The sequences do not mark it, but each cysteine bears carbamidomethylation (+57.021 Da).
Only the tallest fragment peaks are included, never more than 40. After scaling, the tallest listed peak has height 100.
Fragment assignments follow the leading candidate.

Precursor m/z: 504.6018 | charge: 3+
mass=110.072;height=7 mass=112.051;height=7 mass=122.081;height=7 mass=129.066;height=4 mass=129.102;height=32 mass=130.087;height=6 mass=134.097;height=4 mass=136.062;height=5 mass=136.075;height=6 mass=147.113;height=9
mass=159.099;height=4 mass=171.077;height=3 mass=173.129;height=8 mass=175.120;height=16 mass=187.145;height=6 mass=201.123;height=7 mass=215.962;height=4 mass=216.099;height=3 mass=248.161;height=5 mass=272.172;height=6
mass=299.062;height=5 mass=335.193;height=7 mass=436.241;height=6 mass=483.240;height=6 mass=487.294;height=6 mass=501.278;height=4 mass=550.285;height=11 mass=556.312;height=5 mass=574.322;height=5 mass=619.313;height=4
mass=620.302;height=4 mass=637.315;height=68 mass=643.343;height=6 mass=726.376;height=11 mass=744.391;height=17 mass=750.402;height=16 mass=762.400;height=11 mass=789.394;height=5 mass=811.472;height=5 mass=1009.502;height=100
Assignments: {"y1-H2O": 129.102, "y1-NH3": 130.087, "y1": 147.113, "int(VT-CO)": 173.129, "int(VT)": 201.123, "int(NT)": 216.099, "y2": 248.161, "y3": 335.193, "y4": 436.241, "b5": 487.294, "y5": 550.285, "b6-H2O": 556.312, "b6": 574.322, "y6": 637.315, "b7-H2O": 643.343, "b8-H2O": 744.391, "y7": 750.402, "b8": 762.400}
Top candidate: KVTSASSTISNTSTK
Assignment confidence: firm
Modifications: none; Formula: C61H110N18O26; Bonds covered: 9 of 14; Measured neutral mass: 1510.784 Da; Order not shown by the fragments: K1-A5, S7-T8

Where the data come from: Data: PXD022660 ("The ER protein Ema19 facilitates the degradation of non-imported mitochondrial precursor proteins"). Species listed for the study: Chlamydomonas reinhardtii and Saccharomyces cerevisiae. Conditions of this sample: material: cell lysate; medium: full medium with 2% glucose; extract: GFP-Trap co-immunoprecipitation, on-bead tryptic digest. Enzymatic digestion was performed using trypsin. Spectrometer: Q Exactive HF. Note that fragments of known charge are reported as if singly charged.